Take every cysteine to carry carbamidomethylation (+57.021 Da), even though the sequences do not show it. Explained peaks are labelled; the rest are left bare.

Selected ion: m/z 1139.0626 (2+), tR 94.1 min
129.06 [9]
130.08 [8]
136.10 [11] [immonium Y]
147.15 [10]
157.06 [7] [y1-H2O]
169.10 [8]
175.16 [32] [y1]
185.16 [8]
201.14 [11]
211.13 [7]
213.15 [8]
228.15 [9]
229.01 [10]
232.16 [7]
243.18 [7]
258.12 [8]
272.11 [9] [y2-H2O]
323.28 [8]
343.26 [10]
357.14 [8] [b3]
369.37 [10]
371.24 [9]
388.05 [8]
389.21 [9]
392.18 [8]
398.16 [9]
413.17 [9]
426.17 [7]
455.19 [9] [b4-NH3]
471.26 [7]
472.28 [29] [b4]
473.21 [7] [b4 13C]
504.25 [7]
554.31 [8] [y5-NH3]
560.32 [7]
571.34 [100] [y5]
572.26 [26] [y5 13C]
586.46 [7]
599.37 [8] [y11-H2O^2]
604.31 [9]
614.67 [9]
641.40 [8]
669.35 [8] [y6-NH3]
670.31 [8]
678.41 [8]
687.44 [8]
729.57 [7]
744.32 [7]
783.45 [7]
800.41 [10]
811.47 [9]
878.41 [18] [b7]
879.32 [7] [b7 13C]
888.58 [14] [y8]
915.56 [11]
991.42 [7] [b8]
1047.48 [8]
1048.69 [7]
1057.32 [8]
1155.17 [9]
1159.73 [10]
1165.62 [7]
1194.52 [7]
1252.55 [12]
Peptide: SRLDQYDLAVIDMADPAIDR
Probability: 90%
Mods: none
Matched intensity: 44%
Organism: Mycolicibacterium smegmatis
Order not fixed by the main ion series: S1-L3, Q5-D7, A9-D12, M13-D15, P16-D19

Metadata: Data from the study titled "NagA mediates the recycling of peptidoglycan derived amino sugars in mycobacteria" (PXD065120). The analysed material came from Mycolicibacterium smegmatis. Protease for the digest: trypsin. Recorded on Orbitrap Fusion. Low-resolution MS/MS; allow 0.5 m/z on fragment masses.